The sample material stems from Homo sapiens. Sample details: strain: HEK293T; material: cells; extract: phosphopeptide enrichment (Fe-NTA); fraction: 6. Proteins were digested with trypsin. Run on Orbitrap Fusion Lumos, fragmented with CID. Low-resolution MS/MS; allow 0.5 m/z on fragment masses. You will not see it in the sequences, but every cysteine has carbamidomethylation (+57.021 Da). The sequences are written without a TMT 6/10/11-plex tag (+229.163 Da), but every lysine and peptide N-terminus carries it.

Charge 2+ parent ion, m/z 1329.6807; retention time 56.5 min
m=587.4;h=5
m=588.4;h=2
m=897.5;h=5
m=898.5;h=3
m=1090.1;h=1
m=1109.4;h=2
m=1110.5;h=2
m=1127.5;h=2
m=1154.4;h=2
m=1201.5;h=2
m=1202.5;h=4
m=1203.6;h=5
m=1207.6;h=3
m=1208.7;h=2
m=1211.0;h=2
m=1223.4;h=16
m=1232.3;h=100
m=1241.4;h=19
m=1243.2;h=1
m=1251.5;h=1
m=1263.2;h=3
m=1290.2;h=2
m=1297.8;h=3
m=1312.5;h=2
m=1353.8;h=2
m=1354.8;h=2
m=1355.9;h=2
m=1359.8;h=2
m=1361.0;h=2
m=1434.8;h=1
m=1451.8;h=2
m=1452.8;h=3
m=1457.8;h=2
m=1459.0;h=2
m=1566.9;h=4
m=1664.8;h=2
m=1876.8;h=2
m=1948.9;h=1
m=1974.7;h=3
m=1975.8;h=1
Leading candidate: KPSGS(ph)PDLWKLS(ph)PDQR
ID confidence: 0.75
Competing matches: KPS(ph)GSPDLWKLS(ph)PDQR (0.15)
Source protein: Chromosome alignment-maintaining phosphoprotein 1 (CHAMP1, Q96JM3)
Residues: 441-456
Species: Homo sapiens
Precursor neutral mass: 2657.347 Da
Labelled peaks for the leading candidate:
m=587.4;h=5 = b1
m=588.4;h=2 = b1+i
m=897.5;h=5 = b5-H3PO4
m=898.5;h=3 = b5-H3PO4+i
m=1090.1;h=1 = ?
m=1109.4;h=2 = ?
m=1110.5;h=2 = ?
m=1127.5;h=2 = ?
m=1154.4;h=2 = ?
m=1201.5;h=2 = ?
m=1202.5;h=4 = ?
m=1203.6;h=5 = ?
m=1207.6;h=3 = b7
m=1208.7;h=2 = b7+i
m=1211.0;h=2 = ?
m=1223.4;h=16 = ?
m=1232.3;h=100 = ?
m=1241.4;h=19 = ?
m=1243.2;h=1 = ?
m=1251.5;h=1 = ?
m=1263.2;h=3 = ?
m=1290.2;h=2 = ?
m=1297.8;h=3 = ?
m=1312.5;h=2 = ?
m=1353.8;h=2 = y9-H3PO4
m=1354.8;h=2 = ?
m=1355.9;h=2 = ?
m=1359.8;h=2 = ?
m=1361.0;h=2 = ?
m=1434.8;h=1 = ?
m=1451.8;h=2 = y9
m=1452.8;h=3 = ?
m=1457.8;h=2 = ?
m=1459.0;h=2 = ?
m=1566.9;h=4 = y10
m=1664.8;h=2 = ?
m=1876.8;h=2 = y14-H3PO4
m=1948.9;h=1 = ?
m=1974.7;h=3 = ?
m=1975.8;h=1 = ?